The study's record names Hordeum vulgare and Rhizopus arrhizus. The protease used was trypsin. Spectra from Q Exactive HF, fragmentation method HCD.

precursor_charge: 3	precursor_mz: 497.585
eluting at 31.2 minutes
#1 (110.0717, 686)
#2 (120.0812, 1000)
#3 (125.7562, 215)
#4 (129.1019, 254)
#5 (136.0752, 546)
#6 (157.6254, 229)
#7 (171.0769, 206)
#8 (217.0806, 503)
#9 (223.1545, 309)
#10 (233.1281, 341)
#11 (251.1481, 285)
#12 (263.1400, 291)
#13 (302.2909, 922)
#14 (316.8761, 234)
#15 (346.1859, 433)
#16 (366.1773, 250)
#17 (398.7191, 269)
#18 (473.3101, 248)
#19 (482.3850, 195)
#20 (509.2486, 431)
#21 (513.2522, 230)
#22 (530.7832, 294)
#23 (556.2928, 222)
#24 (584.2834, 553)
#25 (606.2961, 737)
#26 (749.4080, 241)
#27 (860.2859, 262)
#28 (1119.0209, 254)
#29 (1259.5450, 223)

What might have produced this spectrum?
{"HIDFALTSPYGGGR": "confident"}

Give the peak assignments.
110.0717 (immonium H), 120.0812 (immonium F), 136.0752 (immonium Y), 223.1545 (a2+), 251.1481 (b2+), 346.1859 (y4+), 366.1773 (b3+), 509.2486 (y5+), 513.2522 (b4+), 584.2834 (b5+), 606.2961 (y6+)

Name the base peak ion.
The m/z 120.0812 peak is immonium F, meaning the immonium ion of phenylalanine.

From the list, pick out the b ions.
b2, b3, b4 and b5.

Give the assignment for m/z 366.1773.
m/z 366.1773: b3+, the first 3 residues (HID), charge 1+.